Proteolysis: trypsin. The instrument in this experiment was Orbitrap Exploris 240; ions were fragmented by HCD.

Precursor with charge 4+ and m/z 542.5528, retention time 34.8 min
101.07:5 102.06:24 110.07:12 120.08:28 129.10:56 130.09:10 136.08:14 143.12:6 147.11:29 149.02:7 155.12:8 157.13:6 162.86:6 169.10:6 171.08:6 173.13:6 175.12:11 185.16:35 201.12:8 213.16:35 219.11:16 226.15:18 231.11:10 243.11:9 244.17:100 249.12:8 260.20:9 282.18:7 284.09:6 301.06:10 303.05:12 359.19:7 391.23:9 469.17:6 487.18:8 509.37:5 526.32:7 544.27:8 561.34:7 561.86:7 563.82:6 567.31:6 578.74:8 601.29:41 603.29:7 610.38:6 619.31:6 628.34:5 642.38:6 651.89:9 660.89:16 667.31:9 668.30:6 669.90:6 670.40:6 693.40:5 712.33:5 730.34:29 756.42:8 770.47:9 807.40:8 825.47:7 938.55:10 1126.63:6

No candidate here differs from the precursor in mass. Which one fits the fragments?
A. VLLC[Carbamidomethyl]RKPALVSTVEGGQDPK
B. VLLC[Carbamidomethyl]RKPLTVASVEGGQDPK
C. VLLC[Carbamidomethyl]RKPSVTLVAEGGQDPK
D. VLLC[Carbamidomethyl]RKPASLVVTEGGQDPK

It is A, VLLC[Carbamidomethyl]RKPALVSTVEGGQDPK. Matched b and y fragment ions: 12 for A, 10 for B, 9 for C and 10 for D.

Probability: 99%
Peak identities:
- 147.11: y1 +K
- 244.17: y2 +P
- 359.19: y3 +D
- 544.27: y5 +GQ
- 601.29: y6 +G
- 730.34: y7 +E
- 213.16: b2 +VL
- 642.38: b5 +LC[Carbamidomethyl]R
- 770.47: b6 +K
- 938.55: b8 +PA
- 526.32: b9^2 +L
- 669.90: b12^2 +VST
- 129.10: y1-18
- 130.09: y1-17
- 226.15: y2-18
- 712.33: y7-18
- 610.38: b11-18^2
- 660.89: b12-18^2
- 185.16: a2
- 169.10: internal PA
- 173.13: internal TV-28
- 201.12: internal TV
- 243.11: internal GGQ
- 282.18: internal PAL
- 101.07: Q immonium
- 102.06: E immonium
- 670.40: b12^2 M+1